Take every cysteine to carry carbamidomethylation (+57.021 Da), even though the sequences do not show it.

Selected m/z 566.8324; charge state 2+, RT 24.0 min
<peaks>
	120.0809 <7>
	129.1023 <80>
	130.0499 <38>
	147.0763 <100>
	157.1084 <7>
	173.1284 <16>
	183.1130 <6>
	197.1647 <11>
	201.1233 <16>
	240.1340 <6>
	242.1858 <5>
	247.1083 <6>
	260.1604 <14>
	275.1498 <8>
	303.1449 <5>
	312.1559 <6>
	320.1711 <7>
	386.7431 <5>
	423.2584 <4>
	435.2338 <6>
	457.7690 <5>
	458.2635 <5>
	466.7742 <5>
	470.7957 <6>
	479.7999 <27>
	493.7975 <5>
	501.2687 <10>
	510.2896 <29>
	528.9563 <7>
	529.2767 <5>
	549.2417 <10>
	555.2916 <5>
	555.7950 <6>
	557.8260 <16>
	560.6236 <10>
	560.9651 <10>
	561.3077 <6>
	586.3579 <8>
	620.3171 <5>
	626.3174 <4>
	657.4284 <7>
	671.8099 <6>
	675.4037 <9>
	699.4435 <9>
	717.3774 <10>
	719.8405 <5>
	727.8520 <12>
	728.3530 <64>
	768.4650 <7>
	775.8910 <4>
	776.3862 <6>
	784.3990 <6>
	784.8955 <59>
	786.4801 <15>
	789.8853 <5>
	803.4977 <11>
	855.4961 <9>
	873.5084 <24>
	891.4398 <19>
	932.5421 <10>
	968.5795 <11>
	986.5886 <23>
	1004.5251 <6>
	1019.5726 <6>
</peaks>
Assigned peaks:
147.0763	y1
260.1604	y2
675.4037	y6
803.4977	y7
932.5421	y8
466.7742	y8^2
1019.5726	y9
510.2896	y9^2
201.1233	b2
458.2635	b4
586.3579	b5
699.4435	b6
873.5084	b8
986.5886	b9
493.7975	b9^2
130.0499	y1-NH3
457.7690	y8-H2O^2
183.1130	b2-H2O
312.1559	b3-H2O
768.4650	b7-H2O
855.4961	b8-H2O
968.5795	b9-H2O
173.1284	a2
557.8260	parent-H2O^2
242.1858	internal KI
Peptide: LSEKKISSIQ
Confidence: 99%
PTMs: none | Theoretical neutral mass: 1131.6499 Da | Cleavages seen: 8 of 9 | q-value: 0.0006 | Protein: 60 kDa heat shock protein, mitochondrial (HSPD1, P10809) | Precursor neutral mass: 1131.650 Da | Stretches of unproven order: none

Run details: The origin of the sample is Homo sapiens. Sample details: strain: HEK 293T; extract: chymotrypsin digest. Proteins were cut into peptides with chymotrypsin. Note that the data were acquired on Q Exactive with HCD fragmentation.